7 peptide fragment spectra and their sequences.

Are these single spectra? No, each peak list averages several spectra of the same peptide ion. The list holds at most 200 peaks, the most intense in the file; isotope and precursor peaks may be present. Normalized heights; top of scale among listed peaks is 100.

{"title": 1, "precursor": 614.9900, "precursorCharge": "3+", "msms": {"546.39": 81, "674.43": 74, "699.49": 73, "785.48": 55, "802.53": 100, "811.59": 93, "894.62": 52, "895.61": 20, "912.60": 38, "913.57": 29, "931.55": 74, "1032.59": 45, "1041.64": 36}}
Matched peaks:
546.39,y4
674.43,y5 +Q
802.53,y6 +Q
931.55,y7 +E
1032.59,y8 +T
811.59,b7
912.60,b8 +T
1041.64,b9 +E
894.62,b8-H2O
785.48,y6-NH3 or y13-H2O 2+
895.61,b8-H2O isotope
Top hit: RVIDVDLTEQQLEER
Estimated probability: 0.90
Chemical formula: C77H131N23O29

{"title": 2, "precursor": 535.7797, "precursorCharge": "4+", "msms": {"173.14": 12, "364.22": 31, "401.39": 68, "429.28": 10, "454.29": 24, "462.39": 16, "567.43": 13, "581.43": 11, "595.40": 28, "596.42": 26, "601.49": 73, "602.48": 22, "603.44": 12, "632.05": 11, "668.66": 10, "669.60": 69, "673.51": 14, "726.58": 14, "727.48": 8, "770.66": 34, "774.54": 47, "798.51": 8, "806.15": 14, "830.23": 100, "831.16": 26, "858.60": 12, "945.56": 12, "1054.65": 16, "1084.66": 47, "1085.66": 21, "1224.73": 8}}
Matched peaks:
401.39,y3 +IIR
601.49,y5 +AE
1084.66,y10
830.23,y15 2+
173.14,b3 2+ +TQD
595.40,b5 +HI
669.60,b12 2+
770.66,b14 2+ +MA
806.15,b15 2+ +A
454.29,a4
567.43,a5
602.48,y5 isotope
1085.66,y10 isotope
Top hit: TQDHIFASRPPSMAAEIIR
Estimated probability: 0.90
Chemical formula: C93H150N28O28S

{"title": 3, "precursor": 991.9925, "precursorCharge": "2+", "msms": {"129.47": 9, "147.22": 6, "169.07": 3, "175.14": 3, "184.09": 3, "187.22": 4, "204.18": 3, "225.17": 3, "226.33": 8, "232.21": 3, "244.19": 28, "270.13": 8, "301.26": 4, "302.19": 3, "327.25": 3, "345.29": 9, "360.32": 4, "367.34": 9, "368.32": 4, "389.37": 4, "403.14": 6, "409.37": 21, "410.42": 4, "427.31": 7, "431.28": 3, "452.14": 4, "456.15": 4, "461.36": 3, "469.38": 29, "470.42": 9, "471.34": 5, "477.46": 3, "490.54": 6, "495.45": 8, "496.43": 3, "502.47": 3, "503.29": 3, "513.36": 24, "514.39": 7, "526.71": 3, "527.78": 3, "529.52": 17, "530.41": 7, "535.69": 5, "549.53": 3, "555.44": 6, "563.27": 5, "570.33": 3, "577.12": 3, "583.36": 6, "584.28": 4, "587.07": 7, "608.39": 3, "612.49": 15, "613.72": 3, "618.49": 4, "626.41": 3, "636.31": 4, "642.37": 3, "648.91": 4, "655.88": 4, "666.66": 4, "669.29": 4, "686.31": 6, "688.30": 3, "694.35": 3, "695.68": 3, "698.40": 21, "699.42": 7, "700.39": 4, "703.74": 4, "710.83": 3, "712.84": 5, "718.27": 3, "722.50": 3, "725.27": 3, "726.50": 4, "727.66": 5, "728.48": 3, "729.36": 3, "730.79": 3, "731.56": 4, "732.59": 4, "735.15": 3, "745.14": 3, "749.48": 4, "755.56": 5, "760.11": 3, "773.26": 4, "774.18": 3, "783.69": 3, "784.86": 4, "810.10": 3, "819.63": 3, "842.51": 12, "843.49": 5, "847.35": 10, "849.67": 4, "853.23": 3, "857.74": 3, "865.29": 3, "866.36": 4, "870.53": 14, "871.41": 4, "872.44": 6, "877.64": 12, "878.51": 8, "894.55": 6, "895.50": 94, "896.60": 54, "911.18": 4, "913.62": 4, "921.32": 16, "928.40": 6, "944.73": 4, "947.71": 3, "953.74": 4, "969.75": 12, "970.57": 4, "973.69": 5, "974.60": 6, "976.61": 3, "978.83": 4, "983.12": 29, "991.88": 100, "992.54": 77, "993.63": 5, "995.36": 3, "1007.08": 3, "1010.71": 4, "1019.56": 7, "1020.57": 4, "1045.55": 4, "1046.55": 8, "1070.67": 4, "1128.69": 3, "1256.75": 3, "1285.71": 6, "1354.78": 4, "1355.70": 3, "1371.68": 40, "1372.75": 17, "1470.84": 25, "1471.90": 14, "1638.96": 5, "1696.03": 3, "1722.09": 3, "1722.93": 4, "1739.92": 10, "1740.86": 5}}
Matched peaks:
147.22,y1 +K
244.19,y2 +P
345.29,y3 +T
513.36,y5 +PA
612.49,y6 +V
913.62,y9 +GED
1285.71,y13
270.13,b2 +RL
583.36,b5 +QGQ
698.40,b6 +D
755.56,b7 +G
870.53,b8 +D
969.75,b9 +V
1070.67,b10 +T
1256.75,b12 +GE
1371.68,b13 +D
1470.84,b14 +V
1638.96,b16 +PA
1739.92,b17 +T
226.33,y2-H2O
327.25,y3-H2O
495.45,y5-H2O
895.50,y9-H2O
1722.93,b17-NH3
427.31,a4
555.44,a5
842.51,a8
983.12,prec-H2O 2+
514.39,y5 isotope
699.42,b6 isotope
871.41,b8 isotope
896.60,y9-H2O isotope
970.57,b9 isotope
1372.75,b13 isotope
1471.90,b14 isotope
1740.86,b17 isotope
Top hit: RLQGQDGDVTGEDVPATPK
Estimated probability: 0.99
Chemical formula: C82H135N25O32

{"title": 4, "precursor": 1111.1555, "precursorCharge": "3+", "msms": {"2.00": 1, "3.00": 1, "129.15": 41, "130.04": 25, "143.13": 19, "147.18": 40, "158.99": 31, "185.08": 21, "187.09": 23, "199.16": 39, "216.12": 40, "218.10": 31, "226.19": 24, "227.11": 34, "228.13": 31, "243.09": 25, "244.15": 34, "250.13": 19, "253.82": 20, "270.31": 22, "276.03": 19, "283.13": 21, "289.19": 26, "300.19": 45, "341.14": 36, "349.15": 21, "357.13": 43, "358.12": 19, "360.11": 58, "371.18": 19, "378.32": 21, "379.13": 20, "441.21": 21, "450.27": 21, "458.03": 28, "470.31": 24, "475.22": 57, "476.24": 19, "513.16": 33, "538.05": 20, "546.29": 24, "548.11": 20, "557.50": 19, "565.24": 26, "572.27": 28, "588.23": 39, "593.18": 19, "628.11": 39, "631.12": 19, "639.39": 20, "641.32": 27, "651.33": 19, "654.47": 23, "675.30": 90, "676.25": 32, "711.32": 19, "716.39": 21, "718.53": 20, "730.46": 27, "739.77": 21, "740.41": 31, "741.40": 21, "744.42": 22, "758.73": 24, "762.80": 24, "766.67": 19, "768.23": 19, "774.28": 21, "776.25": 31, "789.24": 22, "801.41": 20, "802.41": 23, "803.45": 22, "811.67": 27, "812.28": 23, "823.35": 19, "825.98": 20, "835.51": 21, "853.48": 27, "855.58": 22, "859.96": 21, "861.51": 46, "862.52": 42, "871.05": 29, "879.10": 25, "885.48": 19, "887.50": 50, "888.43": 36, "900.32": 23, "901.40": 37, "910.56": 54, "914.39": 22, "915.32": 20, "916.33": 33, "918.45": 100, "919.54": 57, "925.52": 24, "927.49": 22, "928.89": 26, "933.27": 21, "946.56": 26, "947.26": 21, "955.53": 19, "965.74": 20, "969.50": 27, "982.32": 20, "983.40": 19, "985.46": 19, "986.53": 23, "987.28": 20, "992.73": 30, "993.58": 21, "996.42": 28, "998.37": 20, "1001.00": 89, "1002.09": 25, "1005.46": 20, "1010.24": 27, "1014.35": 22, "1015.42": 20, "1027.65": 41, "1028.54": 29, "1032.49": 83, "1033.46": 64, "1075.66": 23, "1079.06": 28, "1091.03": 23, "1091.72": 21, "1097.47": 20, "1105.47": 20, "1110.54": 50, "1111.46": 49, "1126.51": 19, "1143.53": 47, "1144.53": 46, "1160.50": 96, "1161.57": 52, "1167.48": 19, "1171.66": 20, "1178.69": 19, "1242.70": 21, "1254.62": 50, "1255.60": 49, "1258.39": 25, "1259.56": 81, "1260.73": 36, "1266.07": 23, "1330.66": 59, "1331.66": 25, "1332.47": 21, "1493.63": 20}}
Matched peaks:
147.18,y1 +K
218.10,y2 +A
289.19,y3 +A
360.11,y4 +A
475.22,y5 +D
588.23,y6 +L
675.30,y7 +S
861.51,y8 +W
918.45,y9 +G
1033.46,y10 +N[Deamidated]
1161.57,y11 +Q
1331.66,y13 +AV
855.58,y16 2+ +TNY
740.41,b7
887.50,b8 +M[Oxidation]
546.29,b10 2+ +GM[Oxidation]
654.47,b12 2+ +SE
776.25,b14 2+ +ED
812.28,b15 2+ +A
1001.00,b18 2+ +TNY
129.15,y1-H2O
1160.50,b11-H2O
853.48,b16-H2O 2+
143.13,a2
565.24,a6
1105.47,prec-H2O 3+
158.99,imm W
476.24,y5 isotope
676.25,y7 isotope
888.43,b8 isotope
1332.47,y13 isotope
Top hit: VADVAHFM[Oxidation]GM[Oxidation]SEEDATNYAVQN[Deamidated]GWSLDAAAK
Estimated probability: 0.90
Alternatives: VADVAHFM[Oxidation]GM[Oxidation]SEEDATNYAVQ[Deamidated]NGWSLDAAAK (confidence 0.05)
Localization is not certain.
Chemical formula: C142H211N37O52S2

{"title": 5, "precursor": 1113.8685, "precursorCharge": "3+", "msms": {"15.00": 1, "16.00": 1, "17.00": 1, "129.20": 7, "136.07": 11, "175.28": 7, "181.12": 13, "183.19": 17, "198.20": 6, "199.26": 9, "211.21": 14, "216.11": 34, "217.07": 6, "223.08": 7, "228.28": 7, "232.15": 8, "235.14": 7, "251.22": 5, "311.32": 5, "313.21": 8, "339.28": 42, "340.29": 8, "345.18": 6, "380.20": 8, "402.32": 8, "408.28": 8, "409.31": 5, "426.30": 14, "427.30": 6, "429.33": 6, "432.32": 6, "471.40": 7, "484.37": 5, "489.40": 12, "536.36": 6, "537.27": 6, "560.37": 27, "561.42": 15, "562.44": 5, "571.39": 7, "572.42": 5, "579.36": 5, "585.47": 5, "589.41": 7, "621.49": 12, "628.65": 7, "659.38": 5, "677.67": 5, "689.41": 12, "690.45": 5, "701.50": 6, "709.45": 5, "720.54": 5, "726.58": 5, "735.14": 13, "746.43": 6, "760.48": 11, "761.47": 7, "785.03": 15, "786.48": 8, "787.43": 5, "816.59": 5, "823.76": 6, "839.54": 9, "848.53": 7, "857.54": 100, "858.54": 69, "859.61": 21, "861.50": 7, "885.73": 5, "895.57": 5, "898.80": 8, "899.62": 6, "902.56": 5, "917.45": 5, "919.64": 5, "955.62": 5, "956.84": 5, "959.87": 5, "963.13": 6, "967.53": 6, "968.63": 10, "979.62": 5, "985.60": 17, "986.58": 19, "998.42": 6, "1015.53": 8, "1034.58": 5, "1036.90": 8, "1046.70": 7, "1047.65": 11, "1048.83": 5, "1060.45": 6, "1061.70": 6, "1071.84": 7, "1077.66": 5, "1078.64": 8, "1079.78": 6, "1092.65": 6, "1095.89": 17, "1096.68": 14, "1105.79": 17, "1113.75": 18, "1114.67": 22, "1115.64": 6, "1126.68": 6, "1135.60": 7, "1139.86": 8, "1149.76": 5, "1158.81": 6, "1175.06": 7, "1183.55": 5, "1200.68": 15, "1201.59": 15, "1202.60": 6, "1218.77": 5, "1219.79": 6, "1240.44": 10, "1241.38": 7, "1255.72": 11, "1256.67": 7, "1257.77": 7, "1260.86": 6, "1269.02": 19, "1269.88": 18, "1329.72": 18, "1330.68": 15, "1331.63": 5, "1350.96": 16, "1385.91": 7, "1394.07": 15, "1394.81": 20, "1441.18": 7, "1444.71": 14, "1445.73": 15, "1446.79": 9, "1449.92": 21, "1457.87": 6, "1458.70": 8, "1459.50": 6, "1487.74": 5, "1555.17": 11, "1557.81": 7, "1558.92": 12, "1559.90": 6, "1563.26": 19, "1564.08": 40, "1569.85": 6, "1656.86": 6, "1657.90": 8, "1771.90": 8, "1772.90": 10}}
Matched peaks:
175.28,y1 +R
232.15,y2 +G
402.32,y4 +GL
489.40,y5 +S
560.37,y6 +A
689.41,y7 +E
760.48,y8 +A
857.54,y9 +P
429.33,y9 2+
985.60,y10 +Q
1200.68,y12 +SQ
1329.72,y13 +E
1444.71,y14 +D
1557.81,y15 +I
1656.86,y16 +V
1771.90,y17 +D
1095.89,y21 2+
1240.44,y24 2+ +MAS
1269.02,y25 2+ +G
1394.07,y27 2+ +SY
1457.87,y28 2+ +Q
216.11,b2 +SQ
313.21,b3 +P
426.30,b4 +L
861.50,b8
785.03,b15 2+
1555.17,b30 2+
471.40,y5-H2O
839.54,y9-H2O
967.53,y10-H2O
968.63,y10-NH3
198.20,b2-H2O
408.28,b4-H2O
536.36,b5-H2O
786.48,b7-H2O
136.07,imm Y
690.45,y7 isotope
761.47,y8 isotope
858.54,y9 isotope
1201.59,y12 isotope
1330.68,y13 isotope
1445.73,y14 isotope
1772.90,y17 isotope
Top hit: SQPLQSYGMASPHAIDVIDESQQPAEASGLGR
Estimated probability: 0.99
Chemical formula: C141H223N41O51S

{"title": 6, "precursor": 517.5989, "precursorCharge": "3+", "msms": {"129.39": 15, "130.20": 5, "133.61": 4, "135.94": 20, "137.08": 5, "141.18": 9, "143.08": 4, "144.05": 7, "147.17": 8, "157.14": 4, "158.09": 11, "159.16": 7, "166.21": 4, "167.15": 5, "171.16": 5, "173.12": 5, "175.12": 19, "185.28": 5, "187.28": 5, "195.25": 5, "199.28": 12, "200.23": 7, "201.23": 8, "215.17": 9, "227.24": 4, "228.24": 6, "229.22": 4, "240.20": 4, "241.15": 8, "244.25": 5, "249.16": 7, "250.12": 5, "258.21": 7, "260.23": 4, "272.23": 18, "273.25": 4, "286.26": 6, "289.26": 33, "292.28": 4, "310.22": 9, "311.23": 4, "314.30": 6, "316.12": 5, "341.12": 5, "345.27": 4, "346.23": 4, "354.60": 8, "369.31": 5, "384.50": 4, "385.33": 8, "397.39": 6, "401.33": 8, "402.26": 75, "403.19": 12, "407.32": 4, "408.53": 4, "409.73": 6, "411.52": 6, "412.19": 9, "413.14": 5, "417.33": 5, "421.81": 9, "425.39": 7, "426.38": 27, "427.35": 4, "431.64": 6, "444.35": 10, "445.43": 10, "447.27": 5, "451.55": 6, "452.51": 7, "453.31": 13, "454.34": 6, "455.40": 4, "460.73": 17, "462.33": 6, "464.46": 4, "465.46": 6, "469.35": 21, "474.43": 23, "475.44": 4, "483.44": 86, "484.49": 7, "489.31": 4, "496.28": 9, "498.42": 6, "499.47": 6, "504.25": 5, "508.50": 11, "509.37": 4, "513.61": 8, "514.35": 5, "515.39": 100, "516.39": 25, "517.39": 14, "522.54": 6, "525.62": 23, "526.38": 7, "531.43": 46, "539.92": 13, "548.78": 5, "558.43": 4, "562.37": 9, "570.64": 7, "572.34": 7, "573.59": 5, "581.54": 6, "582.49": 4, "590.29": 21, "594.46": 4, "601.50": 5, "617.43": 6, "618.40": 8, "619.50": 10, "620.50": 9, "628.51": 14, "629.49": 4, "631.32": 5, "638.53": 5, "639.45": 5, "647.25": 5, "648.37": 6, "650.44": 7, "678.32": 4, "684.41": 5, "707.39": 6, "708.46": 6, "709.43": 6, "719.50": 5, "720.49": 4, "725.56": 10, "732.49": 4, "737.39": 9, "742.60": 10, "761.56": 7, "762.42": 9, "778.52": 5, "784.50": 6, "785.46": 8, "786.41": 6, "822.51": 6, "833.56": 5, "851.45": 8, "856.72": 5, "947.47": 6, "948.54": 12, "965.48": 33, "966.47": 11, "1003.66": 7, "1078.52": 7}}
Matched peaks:
175.12,y1 +R
289.26,y3 +GG
402.26,y4 +L
515.39,y5 +L
628.51,y6 +I
742.60,y7 +N
1003.66,y9 +FN
725.56,y13 2+
215.17,y2-NH3
272.23,y3-NH3
453.31,b8-H2O 2+
403.19,y4 isotope
516.39,y5 isotope
629.49,y6 isotope
Top hit: TDGHHFNNILLGGR
Estimated probability: 0.99
Chemical formula: C67H103N23O20

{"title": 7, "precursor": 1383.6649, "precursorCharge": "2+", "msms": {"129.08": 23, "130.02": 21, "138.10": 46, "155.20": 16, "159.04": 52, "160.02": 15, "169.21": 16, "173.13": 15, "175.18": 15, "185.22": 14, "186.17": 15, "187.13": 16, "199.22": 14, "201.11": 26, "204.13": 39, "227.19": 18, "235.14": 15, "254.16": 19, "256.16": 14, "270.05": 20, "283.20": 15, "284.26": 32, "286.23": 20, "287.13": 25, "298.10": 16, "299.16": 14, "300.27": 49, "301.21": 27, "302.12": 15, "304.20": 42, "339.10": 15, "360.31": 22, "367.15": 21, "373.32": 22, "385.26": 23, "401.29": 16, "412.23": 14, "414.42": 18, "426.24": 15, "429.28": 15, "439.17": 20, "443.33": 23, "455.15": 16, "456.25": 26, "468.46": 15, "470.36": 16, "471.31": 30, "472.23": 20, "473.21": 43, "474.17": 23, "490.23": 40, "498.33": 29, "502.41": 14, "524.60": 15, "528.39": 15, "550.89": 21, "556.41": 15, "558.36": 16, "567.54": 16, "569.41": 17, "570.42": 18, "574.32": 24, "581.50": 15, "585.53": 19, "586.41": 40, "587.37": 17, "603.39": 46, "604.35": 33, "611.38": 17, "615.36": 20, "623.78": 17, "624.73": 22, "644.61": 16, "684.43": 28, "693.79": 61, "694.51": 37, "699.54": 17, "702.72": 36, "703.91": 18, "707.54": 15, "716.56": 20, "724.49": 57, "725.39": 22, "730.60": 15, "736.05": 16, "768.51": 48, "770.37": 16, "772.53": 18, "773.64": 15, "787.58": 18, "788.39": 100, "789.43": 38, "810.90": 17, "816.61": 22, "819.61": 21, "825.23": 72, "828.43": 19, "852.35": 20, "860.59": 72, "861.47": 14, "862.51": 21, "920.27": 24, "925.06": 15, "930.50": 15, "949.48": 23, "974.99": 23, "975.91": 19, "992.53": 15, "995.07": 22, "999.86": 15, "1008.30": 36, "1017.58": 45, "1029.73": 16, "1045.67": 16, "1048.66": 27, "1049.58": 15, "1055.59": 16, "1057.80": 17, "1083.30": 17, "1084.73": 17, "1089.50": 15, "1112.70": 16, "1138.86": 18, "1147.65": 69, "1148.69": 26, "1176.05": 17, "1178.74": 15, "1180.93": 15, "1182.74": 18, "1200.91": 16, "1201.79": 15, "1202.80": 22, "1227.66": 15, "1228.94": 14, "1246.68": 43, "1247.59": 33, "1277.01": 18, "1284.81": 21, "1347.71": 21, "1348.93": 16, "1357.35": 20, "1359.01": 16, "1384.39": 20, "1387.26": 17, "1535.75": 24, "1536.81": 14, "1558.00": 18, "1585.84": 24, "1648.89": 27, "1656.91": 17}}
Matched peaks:
304.20,y3 +NGN
490.23,y4 +W
603.39,y5 +L
716.56,y6 +I
254.16,b2 +RP
412.23,b4 +AS
788.39,b7 +NM[Oxidation]D
1048.66,b9 +PY
1147.65,b10 +V
1246.68,b11 +V
1347.71,b12 +T
1535.75,b14 +GM
768.51,b14 2+
1648.89,b15 +I
825.23,b15 2+
860.59,b16 2+ +A
173.13,y2-NH3
286.23,y3-H2O
287.13,y3-NH3
473.21,y4-NH3
770.37,b7-H2O
498.33,a5
159.04,imm W
789.43,b7 isotope
1049.58,b9 isotope
1148.69,b10 isotope
1247.59,b11 isotope
1536.81,b14 isotope
Top hit: RPASNM[Oxidation]DPYVVTGMIAETTILWNGN
Estimated probability: 0.99
Chemical formula: C120H188N32O39S2

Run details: organism=Zea mays. Dissociation method: HCD. Fragment tolerance: 0.5 m/z.